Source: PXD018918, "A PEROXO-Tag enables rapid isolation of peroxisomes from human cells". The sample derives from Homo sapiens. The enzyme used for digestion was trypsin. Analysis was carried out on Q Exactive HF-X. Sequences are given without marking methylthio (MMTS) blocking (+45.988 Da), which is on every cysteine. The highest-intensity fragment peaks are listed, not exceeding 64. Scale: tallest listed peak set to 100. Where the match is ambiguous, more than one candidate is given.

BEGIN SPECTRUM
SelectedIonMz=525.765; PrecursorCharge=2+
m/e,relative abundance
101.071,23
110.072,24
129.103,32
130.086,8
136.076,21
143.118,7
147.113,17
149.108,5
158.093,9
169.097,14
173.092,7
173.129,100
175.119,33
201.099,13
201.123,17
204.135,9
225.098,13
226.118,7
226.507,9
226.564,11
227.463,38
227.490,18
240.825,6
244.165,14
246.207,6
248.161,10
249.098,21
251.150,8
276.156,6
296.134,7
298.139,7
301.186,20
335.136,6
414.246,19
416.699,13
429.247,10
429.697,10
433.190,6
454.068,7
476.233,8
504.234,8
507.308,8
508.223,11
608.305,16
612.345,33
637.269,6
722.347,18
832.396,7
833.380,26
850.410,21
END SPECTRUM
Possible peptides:
* TVQNSGYGPK, probability 99%
Elemental formula: C45H71N13O16; Calculated mass: 1049.5142 Da; Matched intensity: 46%; Protein's organism: Homo sapiens; Measured neutral mass: 1049.515 Da
Identified fragments: 101.071 is Q immonium | 129.103 is y(1)-H2O | 130.086 is y(1)-NH3 | 136.076 is Y immonium | 147.113 is y(1) | 173.129 is a(2) | 201.123 is b(2) | 244.165 is y(2) | 301.186 is y(3) | 416.699 is y(8)-H2O++ | 608.305 is y(6) | 722.347 is y(7) | 832.396 is y(8)-H2O | 833.380 is y(8)-NH3 | 850.410 is y(8)